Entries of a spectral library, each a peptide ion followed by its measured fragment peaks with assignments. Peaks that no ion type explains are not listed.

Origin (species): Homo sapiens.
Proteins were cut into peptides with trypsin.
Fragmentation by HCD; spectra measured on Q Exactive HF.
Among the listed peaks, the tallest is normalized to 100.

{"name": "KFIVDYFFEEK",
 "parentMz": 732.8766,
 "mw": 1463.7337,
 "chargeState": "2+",
 "mz_array": [102.055, 120.081, 129.102, 130.086, 136.075, 147.112, 258.144, 371.240, 862.398, 977.413, 1076.489, 1189.564],
 "intensity_array": [18, 69, 94, 21, 100, 26, 11, 8, 9, 10, 14, 12],
 "ion": ["imm(E)", "imm(F)", "y1-H2O", "y1-NH3", "imm(Y)", "y1", "y2-H2O", "b3-H2O", "y6", "y7", "y8", "y9"]}
Match confidence: 99%

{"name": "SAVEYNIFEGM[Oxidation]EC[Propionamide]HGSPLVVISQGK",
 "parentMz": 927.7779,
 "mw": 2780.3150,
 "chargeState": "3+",
 "mz_array": [200.139, 204.134, 211.107, 211.143, 228.132, 229.117, 240.134, 249.124, 258.144, 277.116, 278.112, 293.111, 332.193, 387.186, 407.156, 419.224, 532.310, 631.377, 730.443, 864.927, 929.456, 940.578, 1002.981, 1003.483, 1084.635, 1262.588],
 "intensity_array": [13, 18, 12, 9, 8, 41, 10, 10, 65, 34, 20, 10, 12, 39, 10, 100, 55, 48, 13, 18, 50, 22, 17, 37, 22, 16],
 "ion": ["internal NI-CO", "y2", "internal VE-H2O", "internal PL", "internal NI", "internal VE", "b3-H2O", "internal FE-CO", "b3", "internal FE", "internal YN", "internal EY", "y3", "b4", "internal EYN", "y4", "y5", "y6", "y7", "y16²⁺", "y17²⁺", "y9", "y18²⁺", "y18²⁺+i", "y11", "y22²⁺"]}
Match confidence: 99%